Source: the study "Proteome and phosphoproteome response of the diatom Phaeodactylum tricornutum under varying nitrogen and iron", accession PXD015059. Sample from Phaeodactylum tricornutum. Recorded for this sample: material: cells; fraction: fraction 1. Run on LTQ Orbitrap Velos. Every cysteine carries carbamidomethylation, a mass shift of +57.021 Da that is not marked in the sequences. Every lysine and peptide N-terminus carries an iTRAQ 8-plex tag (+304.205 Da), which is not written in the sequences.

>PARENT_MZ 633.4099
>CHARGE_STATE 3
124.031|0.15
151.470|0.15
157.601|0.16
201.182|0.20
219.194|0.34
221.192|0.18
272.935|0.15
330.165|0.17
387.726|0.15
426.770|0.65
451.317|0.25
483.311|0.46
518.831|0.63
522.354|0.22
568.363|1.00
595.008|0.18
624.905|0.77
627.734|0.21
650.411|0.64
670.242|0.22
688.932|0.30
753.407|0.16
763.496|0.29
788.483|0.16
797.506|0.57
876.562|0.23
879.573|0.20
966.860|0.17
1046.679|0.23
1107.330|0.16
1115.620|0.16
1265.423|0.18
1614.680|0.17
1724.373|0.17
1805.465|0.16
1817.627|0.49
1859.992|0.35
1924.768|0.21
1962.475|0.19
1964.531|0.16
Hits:
1. KDIAVIQAK, 99%
Elemental formula: C65[13C]21H152N21[15N]3O22
Calculated monoisotopic mass: 1897.2129 Da
Mass error: -2.6 ppm
Intensity explained: 49%
Bond coverage: 7 of 8
Observed mass: 1897.208 Da
Stretches of unproven order: K1-D2
Fragment matches: 426.770 (b2^2) | 451.317 (y1) | 483.311 (b3^2) | 518.831 (b4^2) | 522.354 (y2) | 568.363 (b5^2) | 624.905 (b6^2) | 627.734 (precursor-NH3^3) | 650.411 (y3) | 688.932 (b7^2) | 763.496 (y4) | 1046.679 (y7)